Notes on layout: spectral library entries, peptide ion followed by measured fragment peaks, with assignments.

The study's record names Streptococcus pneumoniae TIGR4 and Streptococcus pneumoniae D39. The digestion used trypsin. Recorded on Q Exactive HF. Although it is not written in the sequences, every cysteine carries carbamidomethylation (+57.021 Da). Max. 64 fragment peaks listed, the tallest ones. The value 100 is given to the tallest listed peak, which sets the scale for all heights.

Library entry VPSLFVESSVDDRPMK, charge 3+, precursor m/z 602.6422
126.817 20
129.104 31 y1-H2O
130.087 23 y1-NH3
157.096 30
167.082 50
173.130 39
185.093 42
197.129 25 b2
201.123 45
212.544 22
219.150 73
221.061 57
247.147 25
261.159 35
262.175 24
280.164 50 int. PSL-H2O
298.177 38 int. PSL
348.195 28 int. SLF
445.247 53 int. PSLF
531.313 59 y4
544.318 44 b5
633.280 28
646.333 62 y5
761.359 100 y6
947.465 37 y8
1034.498 80 y9
1035.469 45
1036.513 30
1163.518 62 y10
1262.612 34 y11
1263.608 37 y11 iso1
How sure: firm, 99%

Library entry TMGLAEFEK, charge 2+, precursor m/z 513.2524
74.060 11 a1
134.424 8
147.111 9 y1
157.093 100
205.099 49 a2
221.266 15
233.096 11 b2
242.148 9 int. GLA
251.652 9
290.114 9 b3
423.223 18 y3
519.606 9
623.309 8 y5
How sure: firm, 99%

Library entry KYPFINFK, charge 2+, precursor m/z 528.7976
75.044 3
84.081 42 immonium K-NH3
86.097 8 immonium L/I
101.108 5 a1
129.102 100 y1-H2O
136.076 11 immonium Y
147.113 7 y1
217.132 9
230.124 3
245.125 17
247.144 8
274.155 7 b2-H2O
292.166 5 b2
294.179 7 y2
358.213 4 int. PFI
383.221 5 y6^2+
391.201 5 y3-NH3
408.220 13 y3
472.258 6 int. PFIN
504.278 4 y4-NH3
521.309 10 y4
765.434 19 y6
How sure: firm, 99%

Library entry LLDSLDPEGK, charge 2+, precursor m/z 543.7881
78.329 4
84.062 26
86.098 100 immonium L/I
101.072 6
122.853 5
129.103 17 y1-H2O
130.086 7 y1-NH3
136.077 9
147.112 9 y1
175.124 6
195.114 5
199.181 70 a2
204.134 21 y2
218.146 5
227.150 17
293.486 6
298.141 8
316.152 7 y3-NH3
430.228 67 y4
486.255 6
745.380 6 y7
860.389 11 y8
How sure: firm, 99%